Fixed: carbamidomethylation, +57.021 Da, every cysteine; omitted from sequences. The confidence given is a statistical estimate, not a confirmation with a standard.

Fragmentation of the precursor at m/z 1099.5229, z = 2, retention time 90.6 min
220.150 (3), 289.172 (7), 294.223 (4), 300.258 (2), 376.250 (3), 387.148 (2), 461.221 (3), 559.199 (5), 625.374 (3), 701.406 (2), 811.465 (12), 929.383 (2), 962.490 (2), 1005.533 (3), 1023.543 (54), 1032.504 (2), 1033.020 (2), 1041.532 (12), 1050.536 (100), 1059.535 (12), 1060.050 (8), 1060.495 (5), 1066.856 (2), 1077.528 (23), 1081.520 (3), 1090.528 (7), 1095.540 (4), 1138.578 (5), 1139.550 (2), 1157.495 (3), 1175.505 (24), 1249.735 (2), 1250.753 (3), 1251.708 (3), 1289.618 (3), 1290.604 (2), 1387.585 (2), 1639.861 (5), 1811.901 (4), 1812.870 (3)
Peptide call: R(+6)GS(ph)GDTSSLIDPDTSLSELR(+6)
ID confidence: 0.90
Other possibilities: none close
Molecular formula: C73[13C]12H145N26O39P
Monoisotopic mass: 2197.0302 Da
Cleavages seen: 7 of 19
Protein: Leucine-rich repeat flightless-interacting protein 2 (LRRFIP2, Q9Y608)
Residues: 326-345
Taxon: Homo sapiens
Precursor neutral mass: 2197.031 Da
Residues the ladder does not order: R1-G2, G4-D5, T6-I10, P12-D13, T14-E18, L19-R20
Peaks accounted for: 294.223 [y2]; 811.465 [y7]; 1023.543 [y9]; 1138.578 [y10]; 1639.861 [y15]; 1811.901 [y17]; 220.150 [b2]; 387.148 [b3]; 559.199 [b5]; 1175.505 [b11]; 1387.585 [b13]; 1005.533 [y9-H2O]; 289.172 [b3-H3PO4]; 461.221 [b5-H3PO4]; 929.383 [b9-H2O]; 962.490 [b10-H3PO4]; 1077.528 [b11-H3PO4]; 1157.495 [b11-H2O]; 1289.618 [b13-H3PO4]; 1050.536 [parent-H3PO4(2+)]; 1090.528 [parent-H2O(2+)]

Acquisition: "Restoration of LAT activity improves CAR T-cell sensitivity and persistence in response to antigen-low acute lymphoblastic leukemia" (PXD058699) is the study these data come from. The analysed material came from Homo sapiens. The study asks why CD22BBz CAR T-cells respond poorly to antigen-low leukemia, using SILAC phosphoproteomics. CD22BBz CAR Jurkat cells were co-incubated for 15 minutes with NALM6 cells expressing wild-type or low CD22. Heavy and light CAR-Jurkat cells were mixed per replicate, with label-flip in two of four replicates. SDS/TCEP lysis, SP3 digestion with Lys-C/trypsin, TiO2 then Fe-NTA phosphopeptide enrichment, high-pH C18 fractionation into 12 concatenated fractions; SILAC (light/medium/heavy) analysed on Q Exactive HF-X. Sample details: strain: Jurkat (CD22BBz CAR clone) co-incubated with NALM6; material: cells; time: 15 min co-incubation; extract: phosphopeptides (TiO2 and Fe-NTA enrichment); fraction: high pH fraction 5. Digestion protease: trypsin. MS/MS on Q Exactive HF-X, fragmentation by HCD.